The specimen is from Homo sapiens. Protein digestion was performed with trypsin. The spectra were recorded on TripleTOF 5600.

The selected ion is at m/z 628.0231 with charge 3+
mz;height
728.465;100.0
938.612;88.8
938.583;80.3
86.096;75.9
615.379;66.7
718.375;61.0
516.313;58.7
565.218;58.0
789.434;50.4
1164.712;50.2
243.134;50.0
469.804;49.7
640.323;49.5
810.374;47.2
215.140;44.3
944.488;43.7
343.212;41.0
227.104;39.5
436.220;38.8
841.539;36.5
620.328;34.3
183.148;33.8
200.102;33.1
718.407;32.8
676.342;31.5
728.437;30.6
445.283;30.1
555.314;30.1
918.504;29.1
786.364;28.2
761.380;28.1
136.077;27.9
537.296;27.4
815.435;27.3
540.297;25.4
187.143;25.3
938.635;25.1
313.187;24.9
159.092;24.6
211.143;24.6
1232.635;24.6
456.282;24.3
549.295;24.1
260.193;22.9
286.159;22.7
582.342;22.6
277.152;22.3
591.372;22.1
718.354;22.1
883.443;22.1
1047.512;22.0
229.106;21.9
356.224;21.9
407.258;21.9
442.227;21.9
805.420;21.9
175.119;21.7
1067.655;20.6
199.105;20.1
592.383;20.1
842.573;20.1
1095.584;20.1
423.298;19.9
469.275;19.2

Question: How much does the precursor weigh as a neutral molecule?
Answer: In daltons, 1881.047, from (m/z − 1.00728) × 3.

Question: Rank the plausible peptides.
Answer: AQLELYPEPLLVANAIK [99%]

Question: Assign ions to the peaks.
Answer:
728.47  y(7)+
938.61  y(9)+
86.10  Imm-L/I
615.38  y(6)+
718.38  b(6)+
516.31  y(5)+
1164.71  y(11)+
243.13  internal-LE
469.80  y(9)++
215.14  internal-LE-CO
944.49  b(8)+
227.10  internal-PE
841.54  y(8)+
183.15  internal-PL-CO
200.10  b(2)+
445.28  y(4)+
555.31  b(5)+
136.08  Imm-Y
537.30  b(5)-H2O+
815.44  b(7)+
313.19  b(3)+
211.14  internal-PL
260.19  y(2)+
277.15  internal-LY
356.22  y(7)-NH3++
442.23  b(4)+
1067.66  y(10)+
423.30  internal-PLLV

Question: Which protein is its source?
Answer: Hyccin (HYCC1, Q9BYI3), residues 267 to 283.

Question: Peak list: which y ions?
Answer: y2, y4, y5, y6, y7, y8, y9, y10 and y11.